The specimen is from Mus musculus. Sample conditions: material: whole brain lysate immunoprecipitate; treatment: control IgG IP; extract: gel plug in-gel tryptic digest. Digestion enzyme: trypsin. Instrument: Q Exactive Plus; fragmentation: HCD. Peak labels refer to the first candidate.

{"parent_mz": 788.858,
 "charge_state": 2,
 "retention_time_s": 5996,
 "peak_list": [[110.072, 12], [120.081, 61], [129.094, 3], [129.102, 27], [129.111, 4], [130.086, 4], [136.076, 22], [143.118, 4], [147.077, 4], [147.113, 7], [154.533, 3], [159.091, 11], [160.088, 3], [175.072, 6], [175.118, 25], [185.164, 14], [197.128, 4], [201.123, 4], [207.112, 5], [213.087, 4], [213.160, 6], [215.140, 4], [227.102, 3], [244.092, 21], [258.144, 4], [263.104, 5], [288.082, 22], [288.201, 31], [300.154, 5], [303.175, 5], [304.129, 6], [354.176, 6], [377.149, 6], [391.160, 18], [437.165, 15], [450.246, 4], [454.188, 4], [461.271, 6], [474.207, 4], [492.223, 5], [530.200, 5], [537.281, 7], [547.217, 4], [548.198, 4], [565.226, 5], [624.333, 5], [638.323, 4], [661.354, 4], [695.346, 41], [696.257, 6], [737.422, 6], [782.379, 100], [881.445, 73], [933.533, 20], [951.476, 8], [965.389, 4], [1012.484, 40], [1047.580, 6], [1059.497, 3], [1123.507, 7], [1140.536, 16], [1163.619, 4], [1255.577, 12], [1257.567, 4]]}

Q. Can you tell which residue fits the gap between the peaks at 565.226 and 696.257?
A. The two peaks differ by 131.031; this matches methionine (M), residue mass 131.040.

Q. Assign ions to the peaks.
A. 175.118: y1 +R, 303.175: y2 +Q, 450.246: y3 +F, 537.281: y4 +S, 638.323: y5 +T, 695.346: y6 +G, 782.379: y7 +S, 881.445: y8 +V, 1012.484: y9 +M, 1140.536: y10 +Q, 1255.577: y11 +D, 175.072: b2 +SS, 437.165: b4 +FD, 565.226: b5 +Q, 696.257: b6 +M, 1123.507: y10-NH3, 304.129: b3-H2O, 547.217: b5-H2O, 548.198: b5-NH3, 147.077: a2, 244.092: int. DQ, 263.104: int. FD, 391.160: int. FDQ, 120.081: immonium F

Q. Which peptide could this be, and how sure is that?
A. SSFDQMVSGTSFQR
Assignment confidence: very strong, 99%

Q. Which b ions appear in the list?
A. b2, b4, b5 and b6.

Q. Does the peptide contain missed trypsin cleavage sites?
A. It has none.